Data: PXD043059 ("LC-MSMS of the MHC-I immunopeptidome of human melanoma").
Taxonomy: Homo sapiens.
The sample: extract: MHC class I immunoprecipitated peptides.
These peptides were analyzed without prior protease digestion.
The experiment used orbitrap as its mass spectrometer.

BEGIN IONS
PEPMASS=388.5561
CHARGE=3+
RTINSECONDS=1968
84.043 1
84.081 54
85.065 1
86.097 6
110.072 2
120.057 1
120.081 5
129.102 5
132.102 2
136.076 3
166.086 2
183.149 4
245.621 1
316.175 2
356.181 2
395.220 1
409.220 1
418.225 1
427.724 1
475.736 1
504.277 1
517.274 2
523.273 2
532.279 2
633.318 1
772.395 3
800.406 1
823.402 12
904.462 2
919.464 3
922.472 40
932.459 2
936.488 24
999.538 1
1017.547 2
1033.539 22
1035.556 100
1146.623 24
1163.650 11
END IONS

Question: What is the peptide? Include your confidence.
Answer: KVFRERESL
Confidence in the match: 99%

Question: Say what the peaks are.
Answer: immonium E-H2O 84.043, immonium K-NH3 84.081, immonium L/I 86.097, immonium F 120.081, y1 132.102, y4 504.277, y5 633.318, y6-NH3 772.395, y7-NH3 919.464, y7 936.488, y8-H2O 1017.547, y8 1035.556, precursor 1163.650

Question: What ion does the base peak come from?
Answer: The annotation at m/z 1035.556 is y8, which stands for the last 8 residues (VFRERESL), charge 1+.